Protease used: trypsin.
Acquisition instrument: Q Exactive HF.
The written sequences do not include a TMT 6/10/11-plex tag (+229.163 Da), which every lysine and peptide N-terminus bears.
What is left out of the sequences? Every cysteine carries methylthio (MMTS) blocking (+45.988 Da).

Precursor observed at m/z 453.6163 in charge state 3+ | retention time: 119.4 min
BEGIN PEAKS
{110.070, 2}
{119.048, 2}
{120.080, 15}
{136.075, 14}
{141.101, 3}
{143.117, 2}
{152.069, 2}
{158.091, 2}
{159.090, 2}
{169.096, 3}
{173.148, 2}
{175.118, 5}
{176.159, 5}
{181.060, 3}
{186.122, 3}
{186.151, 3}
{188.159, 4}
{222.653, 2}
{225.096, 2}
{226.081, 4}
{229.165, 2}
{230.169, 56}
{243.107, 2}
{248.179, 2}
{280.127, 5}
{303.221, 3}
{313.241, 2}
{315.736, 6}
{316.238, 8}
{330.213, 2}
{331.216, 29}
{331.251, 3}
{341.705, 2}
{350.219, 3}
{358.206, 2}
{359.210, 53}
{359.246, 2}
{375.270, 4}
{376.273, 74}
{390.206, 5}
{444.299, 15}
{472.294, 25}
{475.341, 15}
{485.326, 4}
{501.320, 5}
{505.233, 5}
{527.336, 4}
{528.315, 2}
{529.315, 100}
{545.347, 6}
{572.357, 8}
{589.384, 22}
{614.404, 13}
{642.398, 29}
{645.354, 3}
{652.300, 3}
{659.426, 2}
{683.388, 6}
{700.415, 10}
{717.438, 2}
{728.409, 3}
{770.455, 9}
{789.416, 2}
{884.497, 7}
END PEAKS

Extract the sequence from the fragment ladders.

Neutral precursor mass: 1357.827 Da, from m/z 453.6163 at charge 3+.

Take water plus a proton (19.018) as the start and read the y series from the C-terminus:
y1 376.273: +357.255 = K(+229.16)
y2 475.341: +99.068 = V
y3 589.384: +114.043 = N
y4 717.438: +128.054 = Q
Difference between MH+ and the last y ion: 641.40 = residues not identified by this step

b series | from N-terminus | start H+ (1.007):
b1 359.210: +358.203 = E with the terminal +229.16
b2 472.294: +113.084 = L/I
b3 529.315: +57.021 = G
b4 642.398: +113.083 = L/I
b5 770.455: +128.057 = Q
b6 884.497: +114.042 = N
The whole peptide (MH+ - H2O) lies 456.33 above the last b ion, matching a gap, perhaps K(+229.16) + V

For the matched peptide, EIGIQNVK, the calculated mass is 1357.833 Da. The steps do not tell L from I, so the letters chosen there are not shown by the ladders.

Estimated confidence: almost certain
Annotation: {"230.17": "whole tag", "243.11": "internal QN", "331.22": "a1", "359.21": "b1", "359.25": "y1-NH3", "376.27": "y1", "444.30": "a2", "472.29": "b2", "475.34": "y2", "501.32": "a3", "529.32": "b3", "572.36": "y3-NH3", "589.38": "y3", "614.40": "a4", "642.40": "b4", "700.42": "y4-NH3", "717.44": "y4", "770.46": "b5", "884.50": "b6"}